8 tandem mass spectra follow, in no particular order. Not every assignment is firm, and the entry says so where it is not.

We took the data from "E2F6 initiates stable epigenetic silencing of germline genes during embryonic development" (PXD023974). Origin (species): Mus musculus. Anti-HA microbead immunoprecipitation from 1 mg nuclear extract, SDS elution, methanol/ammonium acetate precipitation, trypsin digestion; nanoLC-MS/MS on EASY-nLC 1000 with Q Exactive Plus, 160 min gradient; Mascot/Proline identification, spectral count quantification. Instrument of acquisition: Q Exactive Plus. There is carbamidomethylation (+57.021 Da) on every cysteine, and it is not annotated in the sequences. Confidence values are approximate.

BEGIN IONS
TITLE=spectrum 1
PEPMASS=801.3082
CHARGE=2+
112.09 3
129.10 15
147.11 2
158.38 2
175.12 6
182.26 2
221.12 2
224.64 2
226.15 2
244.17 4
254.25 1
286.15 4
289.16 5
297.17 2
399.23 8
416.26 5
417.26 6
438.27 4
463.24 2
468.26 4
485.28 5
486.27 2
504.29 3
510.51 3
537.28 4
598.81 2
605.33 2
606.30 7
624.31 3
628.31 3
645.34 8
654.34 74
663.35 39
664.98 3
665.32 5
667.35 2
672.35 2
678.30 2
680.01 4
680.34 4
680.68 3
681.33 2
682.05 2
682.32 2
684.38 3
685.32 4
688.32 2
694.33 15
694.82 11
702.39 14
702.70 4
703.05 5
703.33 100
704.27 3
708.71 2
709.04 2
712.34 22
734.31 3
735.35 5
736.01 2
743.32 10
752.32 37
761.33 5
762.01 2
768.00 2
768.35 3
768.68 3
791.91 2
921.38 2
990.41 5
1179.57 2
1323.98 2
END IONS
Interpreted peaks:
175.12,y1
289.16,y2
417.26,y3
504.29,y4
605.33,y5
702.39,y6
286.15,b2
399.23,b3
684.38,y6-H2O
468.26,b4-H3PO4
752.32,p-H3PO4^2
112.09,imm. R-NH3
Assignment: REIS[Phospho]S[Phospho]S[Phospho]PTSKNR, confident, 98%

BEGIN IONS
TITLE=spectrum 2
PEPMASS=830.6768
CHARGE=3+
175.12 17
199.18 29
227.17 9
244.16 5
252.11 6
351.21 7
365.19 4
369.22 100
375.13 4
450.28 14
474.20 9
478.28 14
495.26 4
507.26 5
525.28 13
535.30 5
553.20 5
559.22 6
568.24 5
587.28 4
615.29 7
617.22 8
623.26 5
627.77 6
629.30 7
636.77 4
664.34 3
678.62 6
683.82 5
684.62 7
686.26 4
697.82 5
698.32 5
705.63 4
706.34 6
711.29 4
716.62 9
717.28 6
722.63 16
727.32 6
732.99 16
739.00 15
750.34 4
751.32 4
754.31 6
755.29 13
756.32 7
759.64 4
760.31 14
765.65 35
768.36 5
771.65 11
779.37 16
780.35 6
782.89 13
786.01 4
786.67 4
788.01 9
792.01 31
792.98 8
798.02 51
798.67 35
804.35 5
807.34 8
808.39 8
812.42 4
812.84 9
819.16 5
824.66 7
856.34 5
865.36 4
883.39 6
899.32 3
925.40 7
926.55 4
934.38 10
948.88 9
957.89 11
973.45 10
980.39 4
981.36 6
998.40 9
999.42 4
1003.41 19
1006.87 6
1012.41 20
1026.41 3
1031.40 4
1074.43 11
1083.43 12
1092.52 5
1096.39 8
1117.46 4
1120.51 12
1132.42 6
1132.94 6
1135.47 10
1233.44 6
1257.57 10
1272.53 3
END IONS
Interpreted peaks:
175.12,y1
369.22,y3
623.26,y5
981.36,y8
1096.39,y9
1233.44,y10
617.22,y10^2
856.34,y14^2
1006.87,y17^2
1132.42,y20^2
755.29,y20^3
792.98,y21^3
227.17,b2
478.28,b5
535.30,b6
664.34,b7
779.37,b8
973.45,b10
1120.51,b11
1257.57,b12
629.30,b12^2
697.82,b13^2
812.84,b15^2
934.38,b17^2
351.21,y3-H2O
525.28,y5-H3PO4
768.36,y7-H3PO4
883.39,y8-H3PO4
998.40,y9-H3PO4
1135.47,y10-H3PO4
568.24,y10-H3PO4^2
1272.53,y11-H3PO4
636.77,y11-H3PO4^2
807.34,y14-H3PO4^2
957.89,y17-H3PO4^2
1026.41,y18-H3PO4^2
1083.43,y20-H3PO4^2
1012.41,b19-H3PO4^2
199.18,a2
450.28,a5
1092.52,a11
798.02,p-H3PO4^3
824.66,p-H2O^3
252.11,int(GGH)
365.19,int(LGGH)
698.32,b13^2 13C
999.42,y9-H3PO4 13C
1132.94,y20^2 13C
Assignment: LLGGHGEDGHFHHDDQDSS[Phospho]PPR, fairly confident, 90% / LLGGHGEDGHFHHDDQDS[Phospho]SPPR, doubtful, 10%
The site of the modification is ambiguous.

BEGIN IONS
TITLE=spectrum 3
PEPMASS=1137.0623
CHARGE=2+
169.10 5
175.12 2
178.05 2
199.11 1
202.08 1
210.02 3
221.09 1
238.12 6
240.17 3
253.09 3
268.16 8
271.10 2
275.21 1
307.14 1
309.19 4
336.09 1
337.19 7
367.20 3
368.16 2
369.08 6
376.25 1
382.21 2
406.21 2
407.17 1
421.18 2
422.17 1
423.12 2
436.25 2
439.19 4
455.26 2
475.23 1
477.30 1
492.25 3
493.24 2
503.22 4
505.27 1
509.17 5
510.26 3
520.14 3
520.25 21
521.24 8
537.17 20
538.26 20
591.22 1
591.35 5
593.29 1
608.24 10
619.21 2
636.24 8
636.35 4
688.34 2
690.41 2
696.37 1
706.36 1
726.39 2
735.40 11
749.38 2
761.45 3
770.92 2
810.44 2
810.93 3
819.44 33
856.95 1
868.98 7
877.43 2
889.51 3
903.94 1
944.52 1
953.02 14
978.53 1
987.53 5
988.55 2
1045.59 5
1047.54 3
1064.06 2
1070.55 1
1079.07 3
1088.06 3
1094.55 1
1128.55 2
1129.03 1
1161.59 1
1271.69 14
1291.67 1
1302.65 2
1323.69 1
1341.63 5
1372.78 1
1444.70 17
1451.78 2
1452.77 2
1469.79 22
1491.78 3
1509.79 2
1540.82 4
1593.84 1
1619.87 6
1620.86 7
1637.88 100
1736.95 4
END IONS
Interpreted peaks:
275.21,y2
376.25,y3
477.30,y4
591.35,y5
690.41,y6
761.45,y7
889.51,y8
1045.59,y10
1271.69,y12
636.35,y12^2
1469.79,y14
735.40,y14^2
1540.82,y15
770.92,y15^2
1637.88,y16
819.44,y16^2
1736.95,y17
868.98,y17^2
953.02,y19^2
202.08,b2
369.08,b3
537.17,b5
636.24,b6
1451.78,y14-H2O
1452.77,y14-NH3
726.39,y14-H2O^2
1619.87,y16-H2O
1620.86,y16-NH3
810.44,y16-H2O^2
810.93,y16-NH3^2
987.53,y20-H3PO4^2
271.10,b3-H3PO4
368.16,b4-H3PO4
439.19,b5-H3PO4
520.14,b5-NH3
538.26,b6-H3PO4
619.21,b6-NH3
509.17,a5
608.24,a6
1088.06,p-H3PO4^2
1128.55,p-NH3^2
169.10,int(PA)
199.11,int(PT)
268.16,int(PAV)
336.09,int(S[Phospho]PA)
367.20,int(PAPT)
423.12,int(SS[Phospho]PA)
436.25,int(PAVPA)
593.29,int(PAPTPE)
Assignment: NSS[Phospho]PAVPAPTPEGVQAVNTTKK, confident, 99%

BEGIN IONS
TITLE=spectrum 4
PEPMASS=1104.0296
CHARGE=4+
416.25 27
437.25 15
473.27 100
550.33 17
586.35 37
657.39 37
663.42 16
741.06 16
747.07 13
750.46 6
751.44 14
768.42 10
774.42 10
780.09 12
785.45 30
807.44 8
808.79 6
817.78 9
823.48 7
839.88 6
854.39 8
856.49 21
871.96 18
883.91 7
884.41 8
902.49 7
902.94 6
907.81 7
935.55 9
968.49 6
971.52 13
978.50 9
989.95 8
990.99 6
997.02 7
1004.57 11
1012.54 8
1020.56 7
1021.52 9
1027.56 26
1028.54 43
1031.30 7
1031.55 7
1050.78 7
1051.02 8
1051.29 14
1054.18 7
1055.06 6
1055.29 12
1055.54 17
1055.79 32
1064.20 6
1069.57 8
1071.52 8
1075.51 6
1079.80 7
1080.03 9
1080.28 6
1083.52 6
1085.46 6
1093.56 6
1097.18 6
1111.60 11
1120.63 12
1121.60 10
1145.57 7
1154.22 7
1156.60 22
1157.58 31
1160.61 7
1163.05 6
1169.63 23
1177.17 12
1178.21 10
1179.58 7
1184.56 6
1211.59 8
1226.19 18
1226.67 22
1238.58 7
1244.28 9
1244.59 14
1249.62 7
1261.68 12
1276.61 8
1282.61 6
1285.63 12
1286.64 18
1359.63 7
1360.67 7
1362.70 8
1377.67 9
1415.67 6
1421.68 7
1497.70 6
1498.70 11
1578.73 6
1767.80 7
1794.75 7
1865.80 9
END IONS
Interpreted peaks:
416.25,y4
473.27,y5
586.35,y6
657.39,y7
785.45,y8
856.49,y9
1027.56,y11
1156.60,y12
1285.63,y13
437.25,b4
550.33,b5
663.42,b6
750.46,b7
871.96,b16^2
1012.54,b19^2
1069.57,b20^2
747.07,b21^3
1169.63,b22^2
780.09,b22^3
1226.19,b23^2
817.78,b23^3
1261.68,b24^2
768.42,y8-NH3
1497.70,y15-H3PO4
1238.58,y24-H3PO4^2
1004.57,b10-H3PO4
1111.60,b21-NH3^2
1120.63,b22-H3PO4^2
1160.61,b22-H2O^2
1177.17,b23-H3PO4^2
1226.67,b23^2 13C
1286.64,y13 13C
Assignment: TVVHLLSGKS[Phospho]PKKSAEPLANTVLAS[Phospho]ET[Phospho]EEEGNAQALGPTAK, leaning, 70% / TVVHLLSGKSPKKS[Phospho]AEPLANTVLAS[Phospho]ET[Phospho]EEEGNAQALGPTAK, doubtful, 25%
The site of the modification is ambiguous.

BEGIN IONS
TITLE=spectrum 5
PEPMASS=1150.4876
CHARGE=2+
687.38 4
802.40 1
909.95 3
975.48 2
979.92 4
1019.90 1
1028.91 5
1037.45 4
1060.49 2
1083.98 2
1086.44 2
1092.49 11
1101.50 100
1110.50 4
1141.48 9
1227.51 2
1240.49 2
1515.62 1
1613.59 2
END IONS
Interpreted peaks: none
Assignment: none found

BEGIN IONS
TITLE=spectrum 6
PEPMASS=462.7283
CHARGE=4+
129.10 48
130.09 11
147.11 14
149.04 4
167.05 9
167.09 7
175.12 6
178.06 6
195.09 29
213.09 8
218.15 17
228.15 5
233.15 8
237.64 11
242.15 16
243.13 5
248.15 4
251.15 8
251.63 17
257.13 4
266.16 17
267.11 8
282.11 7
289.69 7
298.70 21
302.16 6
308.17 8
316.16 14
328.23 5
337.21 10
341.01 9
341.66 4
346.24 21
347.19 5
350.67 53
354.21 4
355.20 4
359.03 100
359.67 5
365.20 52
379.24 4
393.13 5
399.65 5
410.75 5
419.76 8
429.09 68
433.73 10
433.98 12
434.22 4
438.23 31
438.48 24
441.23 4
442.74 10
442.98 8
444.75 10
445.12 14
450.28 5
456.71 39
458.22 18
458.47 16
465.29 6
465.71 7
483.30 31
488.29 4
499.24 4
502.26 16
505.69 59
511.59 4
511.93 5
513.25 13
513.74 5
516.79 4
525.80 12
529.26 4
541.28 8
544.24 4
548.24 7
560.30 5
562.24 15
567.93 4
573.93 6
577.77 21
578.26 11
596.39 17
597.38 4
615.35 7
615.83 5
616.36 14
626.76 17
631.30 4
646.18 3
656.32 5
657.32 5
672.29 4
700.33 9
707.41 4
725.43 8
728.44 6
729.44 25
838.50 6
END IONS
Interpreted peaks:
147.11,y1
218.15,y2
346.24,y3
483.30,y4
242.15,y4^2
596.39,y5
298.70,y5^2
725.43,y6
838.50,y7
419.76,y7^2
525.80,y9^2
228.15,b2
365.20,b3
502.26,b4
251.63,b4^2
631.30,b5
316.16,b5^2
399.65,b6^2
505.69,b8^2
562.24,b9^2
626.76,b10^2
567.93,b14^3
129.10,y1-H2O
130.09,y1-NH3
328.23,y3-H2O
465.29,y4-H2O
707.41,y6-H2O
354.21,y6-H2O^2
410.75,y7-H2O^2
516.79,y9-H2O^2
347.19,b3-H2O
700.33,b6-H3PO4
350.67,b6-H3PO4^2
456.71,b8-H3PO4^2
513.25,b9-H3PO4^2
577.77,b10-H3PO4^2
337.21,a3
438.23,p-H3PO4^4
458.22,p-H2O^4
458.47,p-NH3^4
213.09,int(PD)
243.13,int(LE)
251.15,int(LH)
266.16,int(HK)
267.11,int(HE)
379.24,int(LHK)
450.28,int(LHKA)
438.48,p-H3PO4^4 13C
513.74,b9-H3PO4^2 13C
578.26,b10-H3PO4^2 13C
597.38,y5 13C
Assignment: RAHHES[Phospho]PDLELHKAK, confident, 99%

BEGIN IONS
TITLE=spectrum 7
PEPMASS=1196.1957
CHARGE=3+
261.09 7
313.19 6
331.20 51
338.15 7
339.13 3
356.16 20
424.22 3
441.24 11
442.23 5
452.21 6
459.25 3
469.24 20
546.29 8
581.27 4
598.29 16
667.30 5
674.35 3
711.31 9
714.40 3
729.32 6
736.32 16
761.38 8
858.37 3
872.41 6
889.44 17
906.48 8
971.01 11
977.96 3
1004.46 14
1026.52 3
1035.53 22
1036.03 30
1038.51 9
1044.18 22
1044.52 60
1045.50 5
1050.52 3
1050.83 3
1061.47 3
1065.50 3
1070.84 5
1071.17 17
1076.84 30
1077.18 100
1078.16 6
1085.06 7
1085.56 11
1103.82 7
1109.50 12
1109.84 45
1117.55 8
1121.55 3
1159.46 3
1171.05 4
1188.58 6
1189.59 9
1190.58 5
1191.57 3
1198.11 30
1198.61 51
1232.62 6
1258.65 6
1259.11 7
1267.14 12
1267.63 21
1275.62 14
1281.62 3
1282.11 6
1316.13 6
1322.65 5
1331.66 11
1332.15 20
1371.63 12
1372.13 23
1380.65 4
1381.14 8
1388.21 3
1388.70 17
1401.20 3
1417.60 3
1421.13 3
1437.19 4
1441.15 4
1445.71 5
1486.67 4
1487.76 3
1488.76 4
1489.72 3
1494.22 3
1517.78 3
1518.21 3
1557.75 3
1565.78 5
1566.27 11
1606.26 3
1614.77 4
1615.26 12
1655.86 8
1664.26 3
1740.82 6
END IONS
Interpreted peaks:
331.20,y3
459.25,y4
546.29,y5
674.35,y6
761.38,y7
889.44,y8
1004.46,y9
1117.55,y10
1188.58,y11
1275.62,y12
1388.70,y13
1487.76,y14
1655.86,y16
906.48,y17^2
971.01,y18^2
1035.53,y19^2
1085.06,y20^2
1198.11,y22^2
1281.62,y23^2
1109.50,y30^3
261.09,b2
729.32,b7
858.37,b8
313.19,y3-H2O
441.24,y4-H2O
442.23,y4-NH3
872.41,y8-NH3
1026.52,y19-H2O^2
1189.59,y22-NH3^2
1232.62,y23-H3PO4^2
1316.13,y24-H3PO4^2
1380.65,y25-H3PO4^2
711.31,b7-H2O
356.16,int(PGSN)
469.24,int(PGSNI)
598.29,int(PGSNIE)
1036.03,y19^2 13C
1085.56,y20^2 13C
1109.84,y30^3 13C
1198.61,y22^2 13C
1282.11,y23^2 13C
1381.14,y25-H3PO4^2 13C
1488.76,y14 13C
Assignment: EMPGSNIES[Phospho]S[Phospho]PEVEERPAVLSALDQSQSQPSK, confident, 99%

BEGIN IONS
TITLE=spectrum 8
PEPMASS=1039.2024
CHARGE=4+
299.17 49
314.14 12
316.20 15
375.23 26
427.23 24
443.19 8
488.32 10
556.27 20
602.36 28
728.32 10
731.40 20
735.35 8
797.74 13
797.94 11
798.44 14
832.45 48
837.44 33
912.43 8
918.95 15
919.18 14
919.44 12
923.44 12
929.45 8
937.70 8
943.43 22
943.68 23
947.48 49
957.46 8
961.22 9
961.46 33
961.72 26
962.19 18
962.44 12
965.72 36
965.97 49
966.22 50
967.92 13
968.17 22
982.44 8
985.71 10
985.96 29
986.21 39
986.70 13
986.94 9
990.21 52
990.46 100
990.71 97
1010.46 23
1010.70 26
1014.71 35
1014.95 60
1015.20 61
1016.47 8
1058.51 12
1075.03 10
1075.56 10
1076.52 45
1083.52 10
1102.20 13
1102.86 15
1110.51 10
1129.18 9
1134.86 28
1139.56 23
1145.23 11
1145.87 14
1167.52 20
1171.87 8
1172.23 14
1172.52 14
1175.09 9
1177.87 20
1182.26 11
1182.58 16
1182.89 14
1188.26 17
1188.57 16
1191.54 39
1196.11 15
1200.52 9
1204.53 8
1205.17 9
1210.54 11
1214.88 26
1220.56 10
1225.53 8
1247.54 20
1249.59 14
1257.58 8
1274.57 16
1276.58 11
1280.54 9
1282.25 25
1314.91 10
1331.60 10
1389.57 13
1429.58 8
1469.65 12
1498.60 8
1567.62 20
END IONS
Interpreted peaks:
375.23,y3
488.32,y4
602.36,y5
731.40,y6
832.45,y7
947.48,y8
1076.52,y9
1191.54,y10
1429.58,y12
299.17,b3
427.23,b4
556.27,b5
728.32,b7
912.43,b9
1139.56,b21^2
1196.11,b22^2
797.74,b22^3
1058.51,y9-H2O
1331.60,y12-H3PO4
1498.60,y13-H3PO4
982.44,b10-NH3
1110.51,b11-H2O
1014.71,p-H3PO4^4
314.14,int(GQQ)
443.19,int(GQQE)
1014.95,p-H3PO4^4 13C
1015.20,p-H3PO4^4 13C2
Assignment: IGQQEGDAISERPKPGEKVEELS[Phospho]S[Phospho]GT[Phospho]DEDTENLTVR, fairly confident, 85% / IGQQEGDAIS[Phospho]ERPKPGEKVEELS[Phospho]S[Phospho]GTDEDTENLTVR, doubtful, 5%
The site of the modification is ambiguous.